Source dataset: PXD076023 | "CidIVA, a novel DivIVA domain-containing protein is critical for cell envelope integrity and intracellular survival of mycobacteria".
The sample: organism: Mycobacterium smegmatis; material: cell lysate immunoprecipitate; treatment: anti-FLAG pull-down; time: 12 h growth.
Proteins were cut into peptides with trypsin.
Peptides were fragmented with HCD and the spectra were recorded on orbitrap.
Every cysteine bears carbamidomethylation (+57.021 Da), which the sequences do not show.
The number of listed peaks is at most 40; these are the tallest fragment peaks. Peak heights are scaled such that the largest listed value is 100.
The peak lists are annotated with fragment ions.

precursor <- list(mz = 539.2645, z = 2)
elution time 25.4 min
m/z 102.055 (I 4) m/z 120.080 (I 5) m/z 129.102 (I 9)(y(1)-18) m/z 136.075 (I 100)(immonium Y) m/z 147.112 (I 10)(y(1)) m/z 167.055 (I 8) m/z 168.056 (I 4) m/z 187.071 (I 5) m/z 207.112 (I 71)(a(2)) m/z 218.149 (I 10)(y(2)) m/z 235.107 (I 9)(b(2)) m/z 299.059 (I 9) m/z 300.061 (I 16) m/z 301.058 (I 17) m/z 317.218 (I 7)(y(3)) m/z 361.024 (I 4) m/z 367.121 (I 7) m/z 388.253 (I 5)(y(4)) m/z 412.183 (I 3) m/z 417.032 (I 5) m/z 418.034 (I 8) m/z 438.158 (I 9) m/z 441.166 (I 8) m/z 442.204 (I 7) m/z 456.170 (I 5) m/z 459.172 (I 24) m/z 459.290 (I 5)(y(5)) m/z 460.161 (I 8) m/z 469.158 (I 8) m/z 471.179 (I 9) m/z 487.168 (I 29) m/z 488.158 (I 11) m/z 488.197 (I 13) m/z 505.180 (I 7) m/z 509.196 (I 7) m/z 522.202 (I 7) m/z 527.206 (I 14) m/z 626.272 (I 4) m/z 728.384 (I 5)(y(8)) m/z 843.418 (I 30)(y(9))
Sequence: AYDN(-nh3)ATAAVAK
Confidence: moderate, 70%
Neutral mass: 1076.514 Da